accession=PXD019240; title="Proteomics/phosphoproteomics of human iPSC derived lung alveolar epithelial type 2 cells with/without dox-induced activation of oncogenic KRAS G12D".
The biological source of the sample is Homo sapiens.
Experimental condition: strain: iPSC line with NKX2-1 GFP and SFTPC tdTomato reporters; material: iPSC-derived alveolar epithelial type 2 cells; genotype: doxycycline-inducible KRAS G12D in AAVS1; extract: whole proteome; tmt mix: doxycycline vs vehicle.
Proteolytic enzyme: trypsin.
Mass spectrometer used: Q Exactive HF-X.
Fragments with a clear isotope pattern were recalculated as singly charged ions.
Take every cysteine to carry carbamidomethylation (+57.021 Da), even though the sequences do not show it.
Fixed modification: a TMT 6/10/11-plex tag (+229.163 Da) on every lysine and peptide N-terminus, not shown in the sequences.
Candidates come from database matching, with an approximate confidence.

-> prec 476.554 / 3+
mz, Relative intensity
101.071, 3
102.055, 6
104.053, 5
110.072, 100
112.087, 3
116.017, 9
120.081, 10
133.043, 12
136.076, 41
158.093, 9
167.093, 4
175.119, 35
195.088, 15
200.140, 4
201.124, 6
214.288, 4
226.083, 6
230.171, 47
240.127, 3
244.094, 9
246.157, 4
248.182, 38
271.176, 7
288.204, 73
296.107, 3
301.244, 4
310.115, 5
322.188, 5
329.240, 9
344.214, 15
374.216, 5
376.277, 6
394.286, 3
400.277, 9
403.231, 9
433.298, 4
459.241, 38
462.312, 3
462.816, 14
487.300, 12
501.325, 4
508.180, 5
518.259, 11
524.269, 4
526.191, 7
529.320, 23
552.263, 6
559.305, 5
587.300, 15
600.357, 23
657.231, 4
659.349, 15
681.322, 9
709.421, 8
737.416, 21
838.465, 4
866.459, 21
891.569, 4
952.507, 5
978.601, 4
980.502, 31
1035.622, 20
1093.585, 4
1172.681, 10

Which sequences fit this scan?
NDQCYDDIR
Est. probability: 99%

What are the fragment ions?
mz,ion
101.071,Q immonium
112.087,R-NH3 immonium
133.043,C(cam) immonium
136.076,Y immonium
158.093,y1-NH3
175.119,y1
230.171,tag ion
271.176,y2-NH3
288.204,y2
344.214,b1
403.231,y3
459.241,b2
518.259,y4
559.305,a3
587.300,b3
681.322,y5

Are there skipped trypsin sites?
No, none.

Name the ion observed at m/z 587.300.
You are looking at b3 at m/z 587.300, which corresponds to the first 3 residues (NDQ), charge 1+.

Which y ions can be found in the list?
y1, y2, y3, y4 and y5.